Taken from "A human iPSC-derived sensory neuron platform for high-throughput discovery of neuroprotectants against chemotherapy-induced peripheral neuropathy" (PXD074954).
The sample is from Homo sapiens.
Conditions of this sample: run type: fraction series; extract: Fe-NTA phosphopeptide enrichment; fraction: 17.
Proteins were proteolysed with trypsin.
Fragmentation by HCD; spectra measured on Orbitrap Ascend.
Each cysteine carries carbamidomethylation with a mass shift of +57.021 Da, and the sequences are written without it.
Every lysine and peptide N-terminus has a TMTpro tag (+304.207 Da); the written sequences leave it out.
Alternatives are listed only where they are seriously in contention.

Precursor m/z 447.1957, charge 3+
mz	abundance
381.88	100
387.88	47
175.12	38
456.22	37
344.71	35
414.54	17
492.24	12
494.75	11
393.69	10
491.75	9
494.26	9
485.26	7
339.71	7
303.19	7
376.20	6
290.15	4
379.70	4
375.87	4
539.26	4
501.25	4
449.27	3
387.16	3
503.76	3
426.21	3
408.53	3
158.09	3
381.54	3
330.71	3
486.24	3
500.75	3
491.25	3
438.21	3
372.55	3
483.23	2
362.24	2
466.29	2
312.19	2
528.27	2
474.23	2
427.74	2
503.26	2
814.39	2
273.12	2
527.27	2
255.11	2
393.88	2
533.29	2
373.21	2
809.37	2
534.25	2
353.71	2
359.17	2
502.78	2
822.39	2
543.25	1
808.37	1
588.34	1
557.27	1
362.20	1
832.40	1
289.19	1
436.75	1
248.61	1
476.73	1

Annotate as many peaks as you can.
175.12: y1
290.15: y2
362.24: b1
449.27: b2
303.19: b3^2
393.69: b4^2
158.09: y1-NH3
273.12: y2-NH3
359.17: y3-H3PO4
456.22: y4-H3PO4
588.34: b3-NH3
344.71: b4-H3PO4^2
476.73: b6-H3PO4^2
534.25: b7-H3PO4^2
414.54: precursor-H3PO4^3

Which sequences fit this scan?
1. GSRT[+79.9663]PS[+79.9663]DR: near certain

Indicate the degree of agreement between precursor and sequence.
By calculation the m/z is 447.1958, which means an error of -0.2 ppm.